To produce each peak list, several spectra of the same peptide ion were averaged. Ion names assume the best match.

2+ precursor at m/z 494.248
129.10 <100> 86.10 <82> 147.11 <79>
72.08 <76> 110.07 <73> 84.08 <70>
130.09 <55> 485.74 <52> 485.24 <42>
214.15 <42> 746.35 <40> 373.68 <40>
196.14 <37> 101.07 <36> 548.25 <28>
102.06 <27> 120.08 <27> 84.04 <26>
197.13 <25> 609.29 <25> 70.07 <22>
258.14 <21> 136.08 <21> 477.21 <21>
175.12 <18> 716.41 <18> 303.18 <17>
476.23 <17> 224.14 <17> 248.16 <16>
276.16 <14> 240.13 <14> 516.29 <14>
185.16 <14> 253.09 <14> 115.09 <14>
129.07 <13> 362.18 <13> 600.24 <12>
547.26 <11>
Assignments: Imm-E-18 = 84.04, Imm-K-17 = 84.08, Imm-L/I = 86.10, a(1) = 101.07, Imm-E = 102.06, Imm-H = 110.07, Imm-F = 120.08, y(1)-18 = 129.10, y(1)-17 = 130.09, y(1) = 147.11, a(2) = 214.15, b(2)-18 = 224.14, internal HD = 253.09, y(2)-18 = 258.14, y(2) = 276.16, b(3)-17 = 362.18, y(6)^2 = 373.68, b(4)-17 = 477.21, p-18^2 = 485.24, p-17^2 = 485.74, b(5)-18 = 547.26, b(5)-17 = 548.25, y(5) = 609.29, y(6) = 746.35
Call: QIHDAFEK
Confidence: high
Calculated mass: 986.4821 Da | Intensity explained: 73% | Bond coverage: 4 of 7 | Protein match: Bifunctional aspartokinase/homoserine dehydrogenase 2 (metL, P00562) | Position in protein: 585-592 | Organism: Escherichia coli | Order not fixed by the main ion series: Q1-I2, D4-F6

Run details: Species of origin: Escherichia coli. The data were collected using HCD fragmentation.